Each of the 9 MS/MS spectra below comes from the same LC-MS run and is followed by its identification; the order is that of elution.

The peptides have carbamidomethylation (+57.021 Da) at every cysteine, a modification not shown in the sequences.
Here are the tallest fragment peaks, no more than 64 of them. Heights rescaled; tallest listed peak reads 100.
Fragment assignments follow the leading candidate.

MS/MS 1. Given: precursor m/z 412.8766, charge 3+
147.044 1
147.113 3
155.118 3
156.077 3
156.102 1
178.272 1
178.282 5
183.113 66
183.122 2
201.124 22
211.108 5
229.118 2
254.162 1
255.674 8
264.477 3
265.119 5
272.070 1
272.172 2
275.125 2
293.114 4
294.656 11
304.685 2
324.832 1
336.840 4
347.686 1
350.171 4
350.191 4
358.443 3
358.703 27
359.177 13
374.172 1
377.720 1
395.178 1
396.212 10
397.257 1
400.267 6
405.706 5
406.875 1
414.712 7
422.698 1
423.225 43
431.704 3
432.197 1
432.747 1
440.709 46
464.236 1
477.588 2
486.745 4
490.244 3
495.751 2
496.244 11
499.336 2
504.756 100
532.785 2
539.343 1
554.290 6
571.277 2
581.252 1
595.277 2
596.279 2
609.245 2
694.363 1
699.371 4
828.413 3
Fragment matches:
147.11 → y1
400.27 → y3
358.70 → y5^2+
423.23 → y6^2+
504.76 → y7^2+
336.84 → y7^3+
554.29 → y8^2+
229.12 → b2
539.34 → y4-NH3
699.37 → y5-NH3
350.19 → y5-NH3^2+
828.41 → y6-NH3
414.71 → y6-NH3^2+
495.75 → y7-H2O^2+
496.24 → y7-NH3^2+
211.11 → b2-H2O
374.17 → b3-H2O
201.12 → a2
406.88 → prec-H2O^3+
254.16 → internal RP
265.12 → internal YE-CO
293.11 → internal YE
609.25 → internal YECR
Sequence: EVYECRPRK
How sure: 0.99
Modified residues: only the fixed ones
Monoisotopic mass: 1235.6081 Da
Share of listed intensity explained: 54%
Protein: PMS1 protein homolog 1 (PMS1, P54277)
Position in protein: 864-872
Taxon: Homo sapiens

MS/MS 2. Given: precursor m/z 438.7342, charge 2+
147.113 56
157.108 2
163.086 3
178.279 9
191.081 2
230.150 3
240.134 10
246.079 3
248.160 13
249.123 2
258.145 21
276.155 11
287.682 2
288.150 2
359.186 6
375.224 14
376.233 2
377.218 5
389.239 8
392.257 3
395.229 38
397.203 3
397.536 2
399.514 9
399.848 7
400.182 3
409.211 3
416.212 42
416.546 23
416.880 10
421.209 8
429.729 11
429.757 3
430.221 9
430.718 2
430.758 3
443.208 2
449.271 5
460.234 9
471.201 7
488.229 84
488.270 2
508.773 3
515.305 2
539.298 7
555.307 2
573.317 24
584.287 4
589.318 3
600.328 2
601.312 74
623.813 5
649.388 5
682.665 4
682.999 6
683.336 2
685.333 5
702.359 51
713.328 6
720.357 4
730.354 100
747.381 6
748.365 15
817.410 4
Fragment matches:
147.11 → y1
276.16 → y2
389.24 → y3
589.32 → y5
720.36 → y6
288.15 → b2
359.19 → b3
488.23 → b4
601.31 → b5
730.35 → b6
258.15 → y2-H2O
471.20 → b4-NH3
584.29 → b5-NH3
713.33 → b6-NH3
460.23 → a4
573.32 → a5
702.36 → a6
429.73 → prec-H2O^2+
430.22 → prec-NH3^2+
Sequence: RMAELEK
How sure: 0.99
Modified residues: none
Monoisotopic mass: 875.4535 Da
Share of listed intensity explained: 62%

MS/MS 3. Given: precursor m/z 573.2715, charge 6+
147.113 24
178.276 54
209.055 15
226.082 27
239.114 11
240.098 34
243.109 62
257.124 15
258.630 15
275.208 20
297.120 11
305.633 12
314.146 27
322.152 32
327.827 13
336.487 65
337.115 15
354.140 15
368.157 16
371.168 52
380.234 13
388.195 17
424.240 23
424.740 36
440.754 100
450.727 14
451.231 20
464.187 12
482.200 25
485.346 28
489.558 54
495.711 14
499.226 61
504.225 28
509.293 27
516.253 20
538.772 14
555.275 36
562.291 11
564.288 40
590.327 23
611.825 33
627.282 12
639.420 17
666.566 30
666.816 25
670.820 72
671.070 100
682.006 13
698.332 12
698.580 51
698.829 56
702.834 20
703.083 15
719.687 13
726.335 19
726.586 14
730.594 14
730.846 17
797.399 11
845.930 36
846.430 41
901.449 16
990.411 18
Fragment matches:
147.11 → y1
275.21 → y2
485.35 → y4
639.42 → y6
590.33 → y11^2+
797.40 → y15^2+
845.93 → y16^2+
564.29 → y16^3+
719.69 → y21^3+
243.11 → b2
371.17 → b3
499.23 → b4
627.28 → b5
226.08 → b2-NH3
354.14 → b3-NH3
482.20 → b4-NH3
314.15 → internal QQG
846.43 → y16^2+ 13C
Sequence: NQQQQQGNNHTNGTGHPGNQDSSHTQGPPLKK
How sure: 0.90
Modified residues: none
Monoisotopic mass: 3433.5856 Da
Share of listed intensity explained: 30%
Protein: Cyclin-dependent kinase 8 (CDK8, P49336)
Position in protein: 372-403
Taxon: Homo sapiens

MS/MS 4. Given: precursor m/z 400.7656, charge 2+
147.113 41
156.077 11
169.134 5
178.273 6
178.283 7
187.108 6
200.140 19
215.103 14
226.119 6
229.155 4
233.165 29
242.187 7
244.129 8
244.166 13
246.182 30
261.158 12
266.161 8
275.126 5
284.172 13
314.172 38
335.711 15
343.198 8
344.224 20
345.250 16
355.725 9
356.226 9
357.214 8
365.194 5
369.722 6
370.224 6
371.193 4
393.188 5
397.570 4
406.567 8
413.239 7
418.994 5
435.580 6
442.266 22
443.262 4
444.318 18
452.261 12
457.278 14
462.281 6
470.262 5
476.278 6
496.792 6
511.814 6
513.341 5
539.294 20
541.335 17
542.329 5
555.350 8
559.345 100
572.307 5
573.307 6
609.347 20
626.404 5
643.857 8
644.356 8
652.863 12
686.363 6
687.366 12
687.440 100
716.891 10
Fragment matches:
147.11 → y1
246.18 → y2
345.25 → y3
444.32 → y4
559.35 → y5
687.44 → y6
344.22 → y6^2+
242.19 → b2
357.21 → b3
555.35 → b5
229.16 → y2-NH3
541.34 → y5-H2O
335.71 → y6-NH3^2+
187.11 → internal DV-CO
215.10 → internal DV
244.13 → internal KD
314.17 → internal DVV
343.20 → internal KDV
413.24 → internal DVVV
442.27 → internal KDVV
Sequence: IKDVVVK
How sure: 0.99
Modified residues: none
Monoisotopic mass: 799.5167 Da
Share of listed intensity explained: 56%

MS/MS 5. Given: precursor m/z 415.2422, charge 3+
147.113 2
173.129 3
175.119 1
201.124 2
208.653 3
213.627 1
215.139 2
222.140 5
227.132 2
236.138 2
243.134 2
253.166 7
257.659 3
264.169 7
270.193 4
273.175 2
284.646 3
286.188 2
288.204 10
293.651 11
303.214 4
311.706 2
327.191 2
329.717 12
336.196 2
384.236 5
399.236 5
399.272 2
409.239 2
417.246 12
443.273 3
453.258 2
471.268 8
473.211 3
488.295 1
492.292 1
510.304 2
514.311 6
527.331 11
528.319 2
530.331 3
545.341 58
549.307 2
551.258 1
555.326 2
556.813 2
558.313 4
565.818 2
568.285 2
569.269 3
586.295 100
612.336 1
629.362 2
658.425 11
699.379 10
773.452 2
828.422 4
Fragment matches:
147.11 → y1
303.21 → y2
208.65 → y3^2+
545.34 → y4
273.18 → y4^2+
658.43 → y5
329.72 → y5^2+
773.45 → y6
565.82 → y9^2+
270.19 → b2
384.24 → b3
471.27 → b4
236.14 → b4^2+
586.30 → b5
293.65 → b5^2+
699.38 → b6
828.42 → b7
549.31 → b9^2+
286.19 → y2-NH3
399.27 → y3-NH3
527.33 → y4-H2O
528.32 → y4-NH3
264.17 → y4-H2O^2+
556.81 → y9-H2O^2+
253.17 → b2-NH3
453.26 → b4-H2O
227.13 → b4-H2O^2+
568.29 → b5-H2O
569.27 → b5-NH3
284.65 → b5-H2O^2+
443.27 → a4
409.24 → prec-H2O^3+
215.14 → internal IE-CO
243.13 → internal IE
399.24 → internal ELR
473.21 → internal RNSD
Sequence: LRNSDIELRK
How sure: 0.99
Modified residues: none
Monoisotopic mass: 1242.7044 Da
Share of listed intensity explained: 82%

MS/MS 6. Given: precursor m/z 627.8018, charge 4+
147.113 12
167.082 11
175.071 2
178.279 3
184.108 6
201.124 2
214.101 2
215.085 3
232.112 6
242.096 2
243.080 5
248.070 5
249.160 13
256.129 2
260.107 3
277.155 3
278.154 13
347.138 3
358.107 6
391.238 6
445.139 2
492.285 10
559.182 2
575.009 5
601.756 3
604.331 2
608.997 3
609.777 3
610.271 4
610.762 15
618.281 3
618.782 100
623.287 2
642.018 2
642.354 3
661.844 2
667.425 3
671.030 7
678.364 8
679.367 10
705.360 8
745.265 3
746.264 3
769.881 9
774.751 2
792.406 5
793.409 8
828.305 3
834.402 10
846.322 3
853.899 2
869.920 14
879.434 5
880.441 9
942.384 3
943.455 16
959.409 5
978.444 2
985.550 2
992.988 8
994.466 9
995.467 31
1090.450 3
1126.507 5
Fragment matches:
147.11 → y1
604.33 → y9^2+
661.84 → y10^2+
705.36 → y11^2+
769.88 → y12^2+
834.40 → y13^2+
869.92 → y14^2+
943.46 → y15^2+
992.99 → y16^2+
277.16 → b2
623.29 → b5
249.16 → a2
347.14 → internal SCV
Sequence: YISCVFAEESDLSRQYQREK
How sure: 0.99
Modified residues: only the fixed ones
Monoisotopic mass: 2507.1751 Da
Share of listed intensity explained: 22%
Protein: General transcription factor 3C polypeptide 1 (GTF3C1, Q12789)
Position in protein: 428-447
Taxon: Homo sapiens
Another precursor seems to contribute: QMDSNWTLMK (2+), giving b2 260.11, y2 278.15, y3 391.24, y4 492.29, y5 678.36, y6 792.41, y7 879.43, y8 994.47

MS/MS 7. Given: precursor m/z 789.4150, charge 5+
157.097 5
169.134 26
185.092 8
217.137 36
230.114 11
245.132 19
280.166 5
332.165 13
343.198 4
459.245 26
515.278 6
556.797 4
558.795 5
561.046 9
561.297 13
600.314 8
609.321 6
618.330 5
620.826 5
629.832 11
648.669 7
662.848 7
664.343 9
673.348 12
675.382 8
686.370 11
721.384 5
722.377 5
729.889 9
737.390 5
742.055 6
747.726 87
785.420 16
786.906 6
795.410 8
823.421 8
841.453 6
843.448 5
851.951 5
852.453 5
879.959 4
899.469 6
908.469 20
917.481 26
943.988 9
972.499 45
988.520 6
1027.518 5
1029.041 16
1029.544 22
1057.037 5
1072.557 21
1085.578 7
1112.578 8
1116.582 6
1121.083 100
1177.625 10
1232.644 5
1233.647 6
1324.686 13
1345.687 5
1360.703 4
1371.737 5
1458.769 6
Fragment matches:
917.48 → y8
459.25 → y8^2+
823.42 → y14^2+
879.96 → y15^2+
908.47 → y16^2+
972.50 → y18^2+
648.67 → y18^3+
686.37 → y19^3+
1072.56 → y20^2+
1121.08 → y21^2+
747.73 → y21^3+
1177.63 → y22^2+
785.42 → y22^3+
1233.65 → y35^3+
245.13 → b2
332.17 → b3
1085.58 → b11
1232.64 → b12
1360.70 → b13
795.41 → b15^2+
851.95 → b16^2+
943.99 → b18^2+
1029.04 → b20^2+
561.30 → y5-NH3
1112.58 → y21-NH3^2+
722.38 → b14-H2O^2+
217.14 → a2
157.10 → internal SP-CO
185.09 → internal SP
230.11 → internal QT
343.20 → internal TQL
852.45 → b16^2+ 13C
1029.54 → b20^2+ 13C
Sequence: LMSPTGGRVSVFQTQLPSLGAGLLQSREDPNQRSSTK
How sure: 0.90
Modified residues: none
Monoisotopic mass: 3942.0381 Da
Share of listed intensity explained: 72%

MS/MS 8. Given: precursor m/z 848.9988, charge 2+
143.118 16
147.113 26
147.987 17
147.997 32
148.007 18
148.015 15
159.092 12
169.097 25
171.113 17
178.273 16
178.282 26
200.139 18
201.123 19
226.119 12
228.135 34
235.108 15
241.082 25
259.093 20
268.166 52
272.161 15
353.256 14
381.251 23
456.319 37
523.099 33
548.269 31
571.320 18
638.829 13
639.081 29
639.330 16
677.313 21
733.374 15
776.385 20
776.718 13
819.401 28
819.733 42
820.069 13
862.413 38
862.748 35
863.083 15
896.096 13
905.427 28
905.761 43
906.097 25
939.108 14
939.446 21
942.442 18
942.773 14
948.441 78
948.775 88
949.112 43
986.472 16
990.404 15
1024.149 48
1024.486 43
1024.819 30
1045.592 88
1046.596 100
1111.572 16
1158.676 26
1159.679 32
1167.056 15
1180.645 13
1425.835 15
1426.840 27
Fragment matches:
147.11 → y1
456.32 → y4
1045.59 → y9
1158.68 → y10
1425.84 → y13
171.11 → b2
272.16 → b3
143.12 → a2
1046.60 → y9 13C
1159.68 → y10 13C
Sequence: GITPAVLPETVYPVIK
How sure: 0.90
Modified residues: none
Monoisotopic mass: 1695.9811 Da
Share of listed intensity explained: 21%
Protein: Retroelement silencing factor 1 (RESF1, Q9HCM1)
Position in protein: 778-793
Taxon: Homo sapiens

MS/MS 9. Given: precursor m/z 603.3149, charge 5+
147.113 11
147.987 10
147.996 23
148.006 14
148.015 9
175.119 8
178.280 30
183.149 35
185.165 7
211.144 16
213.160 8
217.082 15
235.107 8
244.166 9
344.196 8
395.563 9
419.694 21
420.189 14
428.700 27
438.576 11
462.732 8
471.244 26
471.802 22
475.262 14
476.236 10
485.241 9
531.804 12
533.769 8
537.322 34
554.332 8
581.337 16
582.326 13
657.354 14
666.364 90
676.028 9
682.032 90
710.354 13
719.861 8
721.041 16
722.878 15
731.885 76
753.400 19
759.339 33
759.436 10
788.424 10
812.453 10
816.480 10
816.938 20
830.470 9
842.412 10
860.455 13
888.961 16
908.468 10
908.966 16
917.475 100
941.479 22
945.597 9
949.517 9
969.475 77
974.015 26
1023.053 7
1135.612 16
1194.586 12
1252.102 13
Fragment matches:
175.12 → y1
244.17 → y3^2+
471.80 → y8^2+
537.32 → y9^2+
666.36 → y11^2+
731.89 → y12^2+
788.42 → y13^2+
816.94 → y14^2+
860.46 → y15^2+
888.96 → y16^2+
917.48 → y17^2+
974.02 → y18^2+
682.03 → y19^3+
217.08 → b2
759.34 → b8
428.70 → b9^2+
969.48 → b10
485.24 → b10^2+
533.77 → b11^2+
657.35 → y11-H2O^2+
722.88 → y12-H2O^2+
908.47 → y17-H2O^2+
908.97 → y17-NH3^2+
419.69 → b9-H2O^2+
420.19 → b9-NH3^2+
476.24 → b10-H2O^2+
710.35 → b16-H2O^2+
941.48 → a10
183.15 → internal PL-CO
211.14 → internal PL
Sequence: TDTGRGNGPLPLGGSGLMEEMSALLARRR
How sure: 0.99
Modified residues: none
Monoisotopic mass: 3011.5393 Da
Share of listed intensity explained: 68%
Protein: Protein enabled homolog (ENAH, Q8N8S7)
Position in protein: 428-456
Taxon: Homo sapiens

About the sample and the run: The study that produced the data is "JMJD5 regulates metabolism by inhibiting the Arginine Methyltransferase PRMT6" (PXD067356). Species listed for the study: Homo sapiens and Mus musculus. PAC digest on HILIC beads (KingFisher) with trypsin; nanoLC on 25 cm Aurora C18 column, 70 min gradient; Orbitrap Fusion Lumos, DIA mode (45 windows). Sample conditions: genotype: JMJD5 catalytically dead mutant. The protein sample was treated with trypsin for digestion. Instrument: Orbitrap Fusion Lumos, HCD.